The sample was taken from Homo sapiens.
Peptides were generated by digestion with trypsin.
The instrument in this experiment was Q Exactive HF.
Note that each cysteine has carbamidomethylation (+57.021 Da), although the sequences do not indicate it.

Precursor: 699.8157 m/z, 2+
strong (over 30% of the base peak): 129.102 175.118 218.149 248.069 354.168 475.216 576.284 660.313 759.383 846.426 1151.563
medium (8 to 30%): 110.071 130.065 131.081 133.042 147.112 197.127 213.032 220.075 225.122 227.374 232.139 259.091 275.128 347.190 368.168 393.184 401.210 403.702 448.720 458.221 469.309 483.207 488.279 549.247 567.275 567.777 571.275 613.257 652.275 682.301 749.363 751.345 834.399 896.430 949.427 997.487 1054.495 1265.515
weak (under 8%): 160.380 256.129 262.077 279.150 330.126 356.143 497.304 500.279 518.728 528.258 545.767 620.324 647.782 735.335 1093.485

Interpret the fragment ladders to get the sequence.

The neutral mass calculated from the precursor m/z 699.8157 and charge 2+ is 1397.617 Da.

Here is the y series, read from the C-terminus and starting from water plus a proton (19.018):
y1 175.118: +156.100 = R
y3 401.210: +226.092 = a gap (could be E + P, in either order)
y4 500.279: +99.069 = V
y5 660.313: +160.034 = C(+57.02)
y6 759.383: +99.070 = V
y7 896.430: +137.047 = H
y8 997.487: +101.057 = T
y9 1054.495: +57.008 = G
y10 1151.563: +97.068 = P
Delta (MH+ - last y): 247.06 = a gap (could be C(+57.02) + S, in either order)

So far the sequence reads [247.06]PGTHVCV[226.092]R, with masses in place of the unread parts.

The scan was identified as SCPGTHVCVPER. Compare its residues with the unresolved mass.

247.06 = SC(+57.02) (calculated 247.063)
226.092 = PE (calculated 226.095)
Whole peptide: calculated 1397.618 Da, measured 1397.617.

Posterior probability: 99%
What each peak is:
m/z 110.071: immonium H
m/z 133.042: immonium C(cam)
m/z 175.118: y1
m/z 197.127: internal VP
m/z 220.075: a2
m/z 248.069: b2
m/z 256.129: internal PGT
m/z 393.184: internal PGTH
m/z 401.210: y3
m/z 448.720: y7++
m/z 500.279: y4
m/z 567.275: y10-H2O++
m/z 567.777: y10-NH3++
m/z 576.284: y10++
m/z 647.782: y11-NH3++
m/z 660.313: y5
m/z 759.383: y6
m/z 896.430: y7
m/z 997.487: y8
m/z 1054.495: y9
m/z 1151.563: y10